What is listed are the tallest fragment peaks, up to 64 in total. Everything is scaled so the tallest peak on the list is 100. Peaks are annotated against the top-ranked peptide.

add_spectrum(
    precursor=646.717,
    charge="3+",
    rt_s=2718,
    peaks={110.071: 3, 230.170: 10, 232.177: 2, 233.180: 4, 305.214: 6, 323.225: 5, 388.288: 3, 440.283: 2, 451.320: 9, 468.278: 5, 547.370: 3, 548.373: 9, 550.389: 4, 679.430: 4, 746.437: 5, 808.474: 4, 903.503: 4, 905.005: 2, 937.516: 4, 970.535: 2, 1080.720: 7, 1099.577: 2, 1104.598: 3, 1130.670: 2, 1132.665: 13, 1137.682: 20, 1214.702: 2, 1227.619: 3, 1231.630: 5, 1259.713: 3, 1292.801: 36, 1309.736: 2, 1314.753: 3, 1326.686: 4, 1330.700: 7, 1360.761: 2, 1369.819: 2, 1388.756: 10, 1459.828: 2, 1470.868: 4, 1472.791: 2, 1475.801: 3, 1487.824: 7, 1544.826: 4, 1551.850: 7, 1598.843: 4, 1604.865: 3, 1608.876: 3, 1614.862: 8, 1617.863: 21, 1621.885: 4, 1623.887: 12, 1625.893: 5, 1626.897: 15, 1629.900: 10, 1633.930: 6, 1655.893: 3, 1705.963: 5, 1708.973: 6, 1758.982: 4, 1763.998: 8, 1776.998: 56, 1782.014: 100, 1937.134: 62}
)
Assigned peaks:
* 451.32 = y1 +K(+304.21)
* 550.39 = y2 +V
* 679.43 = y3 +E
* 808.47 = y4 +E
* 937.52 = y5 +E
* 1369.82 = y6 +K(+304.21)
* 1470.87 = y7 +T
* 468.28 = b1 +(+304.21)-Y
* 1130.67 = b4 +TK(+304.21)E
* 1259.71 = b5 +E
* 1388.76 = b6 +E
* 1487.82 = b7 +V
* 440.28 = a1
* 1360.76 = a6
* 1459.83 = a7
* 305.21 = cleaved tag
Potential peptides:
* (+304.21)-YTK(+304.21)EEEVK(+304.21) (confidence 90%)
Modifications: a TMTpro tag on the N-terminus, a TMTpro tag on K3 and a TMTpro tag on K8; Elemental formula: C69[13C]21H147N13[15N]6O26; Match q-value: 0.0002; Species: Rattus norvegicus; Precursor neutral mass: 1937.129 Da; Order not fixed by the main ion series: none

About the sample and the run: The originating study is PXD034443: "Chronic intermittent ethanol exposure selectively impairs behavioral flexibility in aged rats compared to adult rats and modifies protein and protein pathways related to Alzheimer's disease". The sample is from Rattus norvegicus. Recorded for this sample: material: hippocampus; time: young adult (8 weeks old at start); tmt mix: ethanol gavage and water gavage rats; fraction: 2. Cleaved with trypsin. Analysis was carried out on Q Exactive HF.